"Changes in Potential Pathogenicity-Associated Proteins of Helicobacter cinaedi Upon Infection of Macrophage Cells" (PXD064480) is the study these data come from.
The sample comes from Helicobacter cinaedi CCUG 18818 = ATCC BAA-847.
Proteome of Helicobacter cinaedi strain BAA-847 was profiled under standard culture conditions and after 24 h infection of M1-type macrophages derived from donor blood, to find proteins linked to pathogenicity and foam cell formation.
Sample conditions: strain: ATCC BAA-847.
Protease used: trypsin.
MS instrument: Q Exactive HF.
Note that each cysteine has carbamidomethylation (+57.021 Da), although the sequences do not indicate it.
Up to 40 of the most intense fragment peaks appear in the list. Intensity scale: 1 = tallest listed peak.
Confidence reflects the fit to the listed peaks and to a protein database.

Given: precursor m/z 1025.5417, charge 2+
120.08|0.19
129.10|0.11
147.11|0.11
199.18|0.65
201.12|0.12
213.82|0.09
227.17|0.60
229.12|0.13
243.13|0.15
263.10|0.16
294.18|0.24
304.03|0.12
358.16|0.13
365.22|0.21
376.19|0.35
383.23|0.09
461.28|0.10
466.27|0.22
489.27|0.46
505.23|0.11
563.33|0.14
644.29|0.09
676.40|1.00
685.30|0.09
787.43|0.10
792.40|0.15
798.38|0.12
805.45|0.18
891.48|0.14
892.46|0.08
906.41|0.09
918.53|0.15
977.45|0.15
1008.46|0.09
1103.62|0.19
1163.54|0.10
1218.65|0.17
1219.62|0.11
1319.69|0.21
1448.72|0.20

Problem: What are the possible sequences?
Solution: IIFDIETDGQIEPLTAFK
Certainty: 0.99
Also possible: none in contention

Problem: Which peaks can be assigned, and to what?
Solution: 147.11 = y1; 294.18 = y2; 365.22 = y3; 466.27 = y4; 676.40 = y6; 805.45 = y7; 918.53 = y8; 1103.62 = y10; 1218.65 = y11; 1319.69 = y12; 1448.72 = y13; 227.17 = b2; 489.27 = b4; 129.10 = y1-H2O; 787.43 = y7-H2O; 199.18 = a2; 461.28 = a4; 201.12 = internal-DI-CO; 229.12 = internal-DI; 243.13 = internal-IE; 263.10 = internal-FD; 358.16 = internal-DIE; 376.19 = internal-IFD; 383.23 = internal-PLTA; 505.23 = internal-FDIE; 120.08 = imm(F)

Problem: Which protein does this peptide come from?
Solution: DNA-directed RNA polymerase subunit alpha (rpoA, A0AAI8QGM9), residues 197 to 214.